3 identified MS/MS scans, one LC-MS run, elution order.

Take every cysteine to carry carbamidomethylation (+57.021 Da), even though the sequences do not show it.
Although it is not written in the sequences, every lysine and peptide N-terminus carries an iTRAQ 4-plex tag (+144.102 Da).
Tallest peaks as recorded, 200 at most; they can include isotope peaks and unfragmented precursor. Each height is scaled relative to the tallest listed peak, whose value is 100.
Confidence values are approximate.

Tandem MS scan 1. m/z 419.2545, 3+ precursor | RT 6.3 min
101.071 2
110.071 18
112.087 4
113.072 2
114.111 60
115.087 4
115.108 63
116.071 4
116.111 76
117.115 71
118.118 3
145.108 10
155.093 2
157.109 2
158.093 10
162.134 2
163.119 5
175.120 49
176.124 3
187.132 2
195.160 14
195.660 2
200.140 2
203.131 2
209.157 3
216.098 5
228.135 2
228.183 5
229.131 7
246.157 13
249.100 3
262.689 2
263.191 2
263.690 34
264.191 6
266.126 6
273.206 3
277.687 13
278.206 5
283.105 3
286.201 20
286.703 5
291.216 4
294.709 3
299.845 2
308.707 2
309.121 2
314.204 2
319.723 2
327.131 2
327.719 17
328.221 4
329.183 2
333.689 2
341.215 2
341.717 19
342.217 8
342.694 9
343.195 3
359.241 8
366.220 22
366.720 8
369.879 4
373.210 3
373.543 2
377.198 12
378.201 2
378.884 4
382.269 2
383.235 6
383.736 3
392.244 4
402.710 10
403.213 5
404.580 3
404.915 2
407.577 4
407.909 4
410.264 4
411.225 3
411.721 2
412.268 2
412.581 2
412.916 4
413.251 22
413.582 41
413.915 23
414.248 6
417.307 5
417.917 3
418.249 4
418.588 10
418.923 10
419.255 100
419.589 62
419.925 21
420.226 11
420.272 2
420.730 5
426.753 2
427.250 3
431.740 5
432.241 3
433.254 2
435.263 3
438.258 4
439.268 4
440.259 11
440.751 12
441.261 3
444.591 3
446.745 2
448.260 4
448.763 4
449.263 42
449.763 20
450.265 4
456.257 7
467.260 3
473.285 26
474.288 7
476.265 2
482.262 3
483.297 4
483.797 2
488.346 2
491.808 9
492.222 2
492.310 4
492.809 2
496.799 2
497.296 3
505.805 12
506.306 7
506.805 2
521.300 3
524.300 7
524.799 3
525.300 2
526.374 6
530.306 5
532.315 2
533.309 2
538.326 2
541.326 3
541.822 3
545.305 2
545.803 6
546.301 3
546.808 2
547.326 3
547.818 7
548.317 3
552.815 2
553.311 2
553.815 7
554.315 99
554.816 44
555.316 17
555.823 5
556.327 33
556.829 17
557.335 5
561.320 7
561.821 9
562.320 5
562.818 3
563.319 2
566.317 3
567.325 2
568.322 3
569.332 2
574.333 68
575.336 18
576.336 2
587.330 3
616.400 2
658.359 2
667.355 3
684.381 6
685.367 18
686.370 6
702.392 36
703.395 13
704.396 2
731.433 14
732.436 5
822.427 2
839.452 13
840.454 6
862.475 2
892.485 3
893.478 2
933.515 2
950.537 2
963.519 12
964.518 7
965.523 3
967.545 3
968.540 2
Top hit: KHQTNLAR (very high, 99%)
Formula: C48[13C]6H94N18[15N]2O14
Precursor error: +1.3 ppm
Bond coverage: 7 of 7
Annotation: 175.12 (y1), 246.16 (y2), 359.24 (y3), 473.29 (y4), 574.33 (y5), 702.39 (y6), 839.45 (y7), 417.31 (b1), 209.16 (b1^2), 277.69 (b2^2), 341.72 (b3^2), 392.24 (b4^2), 449.26 (b5^2), 505.81 (b6^2), 541.33 (b7^2), 157.11 (y1-18), 158.09 (y1-17), 229.13 (y2-17), 456.26 (y4-17), 556.33 (y5-18), 684.38 (y6-18), 685.37 (y6-17), 342.69 (y6-18^2), 822.43 (y7-17), 411.23 (y7-18^2), 383.24 (b4-18^2), 440.26 (b5-18^2), 440.75 (b5-17^2), 496.80 (b6-18^2), 497.30 (b6-17^2), 532.32 (b7-18^2), 526.37 (a2), 413.25 (parent-18^3), 413.58 (parent-17^3), 419.26 (parent^3), 200.14 (int. NL-28), 216.10 (int. TN), 228.14 (int. NL), 266.13 (int. HQ), 329.18 (int. TNL), 101.07 (Imm-Q), 110.07 (Imm-H), 112.09 (Imm-R-17), 145.11 (cleaved tag), 114.11 (reporter), 115.11 (reporter), 116.11 (reporter), 117.12 (reporter), 118.12 (reporter+i), 176.12 (y1+i), 342.22 (b3^2+i), 343.20 (y6-18^2+i), 383.74 (b4-18^2+i), 411.72 (y7-18^2+i), 413.92 (parent-17^3+i), 414.25 (parent-17^3+2i), 419.59 (parent^3+i), 419.93 (parent^3+2i), 441.26 (b5-17^2+i), 449.76 (b5^2+i), 450.27 (b5^2+2i), 474.29 (y4+i), 506.31 (b6^2+i), 506.81 (b6^2+2i), 541.82 (b7^2+i), 557.34 (y5-18+i), 575.34 (y5+i), 576.34 (y5+2i), 686.37 (y6-17+i), 703.40 (y6+i), 704.40 (y6+2i), 840.45 (y7+i)

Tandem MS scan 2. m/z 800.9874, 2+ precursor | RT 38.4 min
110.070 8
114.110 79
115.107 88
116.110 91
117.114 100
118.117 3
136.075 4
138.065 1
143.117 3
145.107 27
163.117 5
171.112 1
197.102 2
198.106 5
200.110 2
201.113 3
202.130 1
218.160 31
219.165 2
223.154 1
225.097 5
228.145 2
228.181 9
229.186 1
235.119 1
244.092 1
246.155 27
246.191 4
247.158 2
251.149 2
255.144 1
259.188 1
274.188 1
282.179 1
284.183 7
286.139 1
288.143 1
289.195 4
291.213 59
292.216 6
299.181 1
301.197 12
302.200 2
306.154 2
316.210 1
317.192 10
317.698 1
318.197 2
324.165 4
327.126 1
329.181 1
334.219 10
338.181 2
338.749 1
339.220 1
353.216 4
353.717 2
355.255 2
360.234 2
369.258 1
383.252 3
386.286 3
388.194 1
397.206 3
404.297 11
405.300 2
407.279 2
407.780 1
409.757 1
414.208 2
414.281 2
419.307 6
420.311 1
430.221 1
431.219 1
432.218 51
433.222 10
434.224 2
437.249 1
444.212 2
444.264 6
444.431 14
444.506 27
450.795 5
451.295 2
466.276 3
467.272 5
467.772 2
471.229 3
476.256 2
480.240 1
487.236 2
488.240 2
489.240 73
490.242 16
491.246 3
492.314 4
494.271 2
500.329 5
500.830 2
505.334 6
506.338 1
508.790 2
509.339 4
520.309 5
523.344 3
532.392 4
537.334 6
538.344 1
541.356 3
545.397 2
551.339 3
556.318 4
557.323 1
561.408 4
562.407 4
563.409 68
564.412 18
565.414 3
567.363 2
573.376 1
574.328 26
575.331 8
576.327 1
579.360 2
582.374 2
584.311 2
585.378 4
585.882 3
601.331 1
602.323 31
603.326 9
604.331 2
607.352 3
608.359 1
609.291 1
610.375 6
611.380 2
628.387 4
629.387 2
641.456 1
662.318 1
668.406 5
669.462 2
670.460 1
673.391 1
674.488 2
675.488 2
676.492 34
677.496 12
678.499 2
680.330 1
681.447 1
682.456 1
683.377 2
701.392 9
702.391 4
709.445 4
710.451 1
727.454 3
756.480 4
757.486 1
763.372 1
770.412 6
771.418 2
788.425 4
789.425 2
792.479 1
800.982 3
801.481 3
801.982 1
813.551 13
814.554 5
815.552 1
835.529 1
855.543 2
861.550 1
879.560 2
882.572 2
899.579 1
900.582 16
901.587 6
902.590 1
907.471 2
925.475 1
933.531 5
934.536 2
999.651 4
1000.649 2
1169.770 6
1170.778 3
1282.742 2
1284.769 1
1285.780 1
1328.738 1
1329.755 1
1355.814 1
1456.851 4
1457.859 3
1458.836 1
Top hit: TADGIVSHLKK (very high, 99%)
Formula: C63[13C]9H125N18[15N]3O19
Precursor error: -4.4 ppm
Bond coverage: 10 of 10
Annotation: 291.21 (y1), 563.41 (y2), 676.49 (y3), 813.55 (y4), 900.58 (y5), 450.80 (y5^2), 999.65 (y6), 500.33 (y6^2), 585.38 (y8^2), 1355.81 (y10), 246.16 (b1), 317.19 (b2), 432.22 (b3), 489.24 (b4), 602.32 (b5), 701.39 (b6), 788.43 (b7), 925.48 (b8), 274.19 (y1-17), 545.40 (y2-18), 882.57 (y5-18), 299.18 (b2-18), 414.21 (b3-18), 471.23 (b4-18), 584.31 (b5-18), 683.38 (b6-18), 770.41 (b7-18), 907.47 (b8-18), 218.16 (a1), 289.20 (a2), 574.33 (a5), 673.39 (a6), 792.48 (parent-17^2), 800.98 (parent^2), 143.12 (int. GI-28), 171.11 (int. GI), 197.10 (int. SH-28), 223.15 (int. HL-28), 225.10 (int. SH), 244.09 (int. ADG), 251.15 (int. HL), 286.14 (int. DGI), 306.15 (int. VSH-18), 324.17 (int. VSH), 338.18 (int. SHL), 386.29 (int. LK), 437.25 (int. IVSH), 523.34 (int. HLK), 610.38 (int. SHLK), 110.07 (Imm-H), 145.11 (cleaved tag), 114.11 (reporter), 115.11 (reporter), 116.11 (reporter), 117.11 (reporter), 118.12 (reporter+i), 219.17 (a1+i), 247.16 (b1+i), 292.22 (y1+i), 318.20 (b2+i), 433.22 (b3+i), 434.22 (b3+2i), 451.30 (y5^2+i), 490.24 (b4+i), 491.25 (b4+2i), 500.83 (y6^2+i), 564.41 (y2+i), 565.41 (y2+2i), 575.33 (a5+i), 576.33 (a5+2i), 585.88 (y8^2+i), 603.33 (b5+i), 604.33 (b5+2i), 611.38 (int. SHLK+i), 677.50 (y3+i), 678.50 (y3+2i), 702.39 (b6+i), 771.42 (b7-18+i), 789.43 (b7+i), 801.48 (parent^2+i), 801.98 (parent^2+2i), 814.55 (y4+i), 815.55 (y4+2i), 901.59 (y5+i), 902.59 (y5+2i), 1000.65 (y6+i)

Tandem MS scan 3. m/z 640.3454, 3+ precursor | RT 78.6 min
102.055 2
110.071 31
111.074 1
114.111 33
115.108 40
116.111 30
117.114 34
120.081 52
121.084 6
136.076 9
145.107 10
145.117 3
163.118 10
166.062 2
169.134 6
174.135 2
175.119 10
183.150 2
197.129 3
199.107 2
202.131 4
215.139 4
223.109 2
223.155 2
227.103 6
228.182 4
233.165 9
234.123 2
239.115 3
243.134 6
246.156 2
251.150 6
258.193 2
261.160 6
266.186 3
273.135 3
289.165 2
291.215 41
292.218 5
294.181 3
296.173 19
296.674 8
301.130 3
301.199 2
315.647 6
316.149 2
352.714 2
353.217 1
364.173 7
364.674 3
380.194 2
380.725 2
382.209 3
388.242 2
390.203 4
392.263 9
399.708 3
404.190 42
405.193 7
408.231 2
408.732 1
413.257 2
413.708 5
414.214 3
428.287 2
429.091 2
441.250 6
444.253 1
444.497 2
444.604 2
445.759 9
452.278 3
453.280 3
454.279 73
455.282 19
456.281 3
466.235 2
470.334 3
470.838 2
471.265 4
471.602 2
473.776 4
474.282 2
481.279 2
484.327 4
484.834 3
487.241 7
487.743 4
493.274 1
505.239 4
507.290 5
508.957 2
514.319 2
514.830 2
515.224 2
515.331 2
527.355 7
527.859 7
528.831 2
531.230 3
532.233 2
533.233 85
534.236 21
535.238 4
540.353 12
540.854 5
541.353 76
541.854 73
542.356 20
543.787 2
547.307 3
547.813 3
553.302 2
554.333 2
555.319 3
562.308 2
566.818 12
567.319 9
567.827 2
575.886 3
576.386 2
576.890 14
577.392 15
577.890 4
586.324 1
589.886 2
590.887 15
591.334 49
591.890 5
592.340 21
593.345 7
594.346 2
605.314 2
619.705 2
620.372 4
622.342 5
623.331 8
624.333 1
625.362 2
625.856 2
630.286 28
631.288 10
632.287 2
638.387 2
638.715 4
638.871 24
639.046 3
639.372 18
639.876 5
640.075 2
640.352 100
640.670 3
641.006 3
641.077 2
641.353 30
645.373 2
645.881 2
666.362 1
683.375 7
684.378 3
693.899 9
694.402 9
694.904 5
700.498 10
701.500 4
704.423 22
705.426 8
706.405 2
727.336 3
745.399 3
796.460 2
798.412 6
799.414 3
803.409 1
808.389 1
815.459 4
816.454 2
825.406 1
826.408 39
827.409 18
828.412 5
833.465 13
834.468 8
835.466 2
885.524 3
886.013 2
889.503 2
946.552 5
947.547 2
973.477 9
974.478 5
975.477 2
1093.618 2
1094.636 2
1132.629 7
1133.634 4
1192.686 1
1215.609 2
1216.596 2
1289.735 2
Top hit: GSDEPPVFLEIHYK (very high, 99%)
Formula: C84[13C]6H135N19[15N]2O25
Precursor error: +3.3 ppm
Bond coverage: 13 of 13
Annotation: 291.22 (y1), 454.28 (y2), 591.33 (y3), 296.17 (y3^2), 704.42 (y4), 352.71 (y4^2), 833.47 (y5), 946.55 (y6), 473.78 (y6^2), 1093.62 (y7), 547.31 (y7^2), 1192.69 (y8), 1289.74 (y9), 645.37 (y9^2), 693.90 (y10^2), 202.13 (b1), 289.17 (b2), 404.19 (b3), 533.23 (b4), 630.29 (b5), 727.34 (b6), 826.41 (b7), 973.48 (b8), 1215.61 (b10), 815.46 (y5-18), 408.23 (y5-18^2), 515.22 (b4-18), 174.14 (a1), 505.24 (a4), 798.41 (a7), 640.35 (parent^3), 169.13 (int. PV-28), 197.13 (int. PV), 199.11 (int. EP-28), 215.14 (int. LE-28), 223.16 (int. IH-28), 227.10 (int. EP), 233.17 (int. FL-28), 243.13 (int. LE), 251.15 (int. IH), 261.16 (int. FL), 273.14 (int. HY-28), 294.18 (int. PPV), 301.13 (int. HY), 380.19 (int. EIH), 390.20 (int. FLE), 414.21 (int. IHY), 441.25 (int. PPVF), 493.27 (int. LEIH), 554.33 (int. PPVFL), 586.32 (int. PVFLE), 683.38 (int. PPVFLE), 102.06 (Imm-E), 110.07 (Imm-H), 120.08 (Imm-F), 136.08 (Imm-Y), 145.11 (cleaved tag), 114.11 (reporter), 115.11 (reporter), 116.11 (reporter), 117.11 (reporter), 111.07 (Imm-H+i), 121.08 (Imm-F+i), 292.22 (y1+i), 296.67 (y3^2+i), 353.22 (y4^2+i), 405.19 (b3+i), 408.73 (y5-18^2+i), 455.28 (y2+i), 456.28 (y2+2i), 474.28 (y6^2+i), 534.24 (b4+i), 535.24 (b4+2i), 547.81 (y7^2+i), 592.34 (y3+i), 593.35 (y3+2i), 594.35 (y3+3i), 631.29 (b5+i), 632.29 (b5+2i), 645.88 (y9^2+i), 684.38 (int. PPVFLE+i), 694.40 (y10^2+i), 694.90 (y10^2+2i), 705.43 (y4+i), 799.41 (a7+i), 816.45 (y5-18+i), 827.41 (b7+i), 828.41 (b7+2i), 834.47 (y5+i), 835.47 (y5+2i), 947.55 (y6+i), 974.48 (b8+i), 975.48 (b8+2i), 1094.64 (y7+i), 1216.60 (b10+i)

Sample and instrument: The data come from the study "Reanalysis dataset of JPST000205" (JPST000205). The sample was obtained from Homo sapiens. iTRAQ 4-plex labelled peptides from HCT116 clones, SCX fractionation, reversed-phase LC-MS/MS on LTQ Orbitrap Velos with HCD (and CID) fragmentation. Digested with trypsin. The mass spectrometer was LTQ Orbitrap Velos.